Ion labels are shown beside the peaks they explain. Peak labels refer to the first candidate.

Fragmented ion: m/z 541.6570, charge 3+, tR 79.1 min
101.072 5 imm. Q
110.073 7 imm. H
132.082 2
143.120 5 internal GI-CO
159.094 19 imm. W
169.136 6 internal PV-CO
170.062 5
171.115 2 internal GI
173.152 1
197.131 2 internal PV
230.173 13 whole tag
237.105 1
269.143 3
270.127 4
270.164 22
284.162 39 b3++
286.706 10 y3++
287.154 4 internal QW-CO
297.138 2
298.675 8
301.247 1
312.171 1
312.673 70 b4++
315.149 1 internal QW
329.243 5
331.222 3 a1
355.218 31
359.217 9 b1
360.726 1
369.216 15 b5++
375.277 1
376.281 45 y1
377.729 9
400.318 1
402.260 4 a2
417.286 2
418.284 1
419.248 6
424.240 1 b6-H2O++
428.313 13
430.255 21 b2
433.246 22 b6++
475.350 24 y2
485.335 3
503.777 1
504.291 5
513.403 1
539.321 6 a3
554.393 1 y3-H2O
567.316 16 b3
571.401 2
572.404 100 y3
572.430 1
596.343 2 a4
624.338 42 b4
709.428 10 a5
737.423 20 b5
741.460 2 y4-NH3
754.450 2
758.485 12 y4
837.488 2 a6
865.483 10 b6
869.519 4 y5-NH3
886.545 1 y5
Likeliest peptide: [TMT6plex]-EAHGIQWPVK[TMT6plex]
Certainty: near certain
Alternatives: nothing close
Modified residues: a TMT 6/10/11-plex tag on the N-terminus and a TMT 6/10/11-plex tag on K10
Precursor mass error: +9.0 ppm
Bonds covered: 9 of 9
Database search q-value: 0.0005
Source protein: Nitrate reductase (napA, B8G227)
Protein's organism: Desulfitobacterium hafniense
Measured neutral mass: 1621.949 Da
Order not shown by the fragments: none

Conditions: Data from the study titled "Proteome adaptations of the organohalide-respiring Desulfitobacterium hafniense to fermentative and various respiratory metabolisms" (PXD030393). Species of origin: Desulfitobacterium hafniense DCB-2. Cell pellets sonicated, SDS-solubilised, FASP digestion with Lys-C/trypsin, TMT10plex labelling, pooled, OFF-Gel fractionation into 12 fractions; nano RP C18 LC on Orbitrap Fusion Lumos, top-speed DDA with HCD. The sample: strain: DCB-2; material: cells; extract: OFF-Gel peptide fraction; fraction: 09. The peptides come from proteins digested with trypsin. Acquired on Orbitrap Fusion Lumos with HCD.